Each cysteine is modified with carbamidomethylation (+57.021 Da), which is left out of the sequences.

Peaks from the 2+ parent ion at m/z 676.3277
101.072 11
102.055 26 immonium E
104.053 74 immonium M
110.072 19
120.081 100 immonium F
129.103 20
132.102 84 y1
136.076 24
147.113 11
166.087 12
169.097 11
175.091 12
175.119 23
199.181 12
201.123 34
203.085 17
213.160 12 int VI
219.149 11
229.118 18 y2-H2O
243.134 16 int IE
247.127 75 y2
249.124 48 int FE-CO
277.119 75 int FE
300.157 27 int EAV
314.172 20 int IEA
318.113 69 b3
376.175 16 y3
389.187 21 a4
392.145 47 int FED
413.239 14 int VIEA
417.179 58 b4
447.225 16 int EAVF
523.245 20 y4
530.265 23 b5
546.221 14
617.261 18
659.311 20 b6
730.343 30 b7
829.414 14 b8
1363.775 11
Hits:
1. ADMVIEAVFEDL - very strong, 99%
PTMs: none
Elemental formula: C60H94N12O21S
Explained intensity: 78%
Bonds covered: 9 of 11
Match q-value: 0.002
Protein: Trifunctional enzyme subunit alpha, mitochondrial (HADHA, P40939)
Residues: 441-452
Organism: Homo sapiens
Measured neutral mass: 1350.641 Da
Peptide ends: one end was not made by the enzyme

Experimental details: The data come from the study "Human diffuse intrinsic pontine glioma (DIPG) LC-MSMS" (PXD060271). Biological source: Homo sapiens. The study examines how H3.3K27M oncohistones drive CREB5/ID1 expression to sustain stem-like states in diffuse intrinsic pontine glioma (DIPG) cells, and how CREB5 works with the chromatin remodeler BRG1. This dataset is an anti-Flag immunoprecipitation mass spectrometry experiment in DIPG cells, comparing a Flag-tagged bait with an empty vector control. Sample details: material: cells; extract: anti-Flag immunoprecipitation. Protein digestion was performed with trypsin. Data were collected with HCD fragmentation on Q Exactive HF.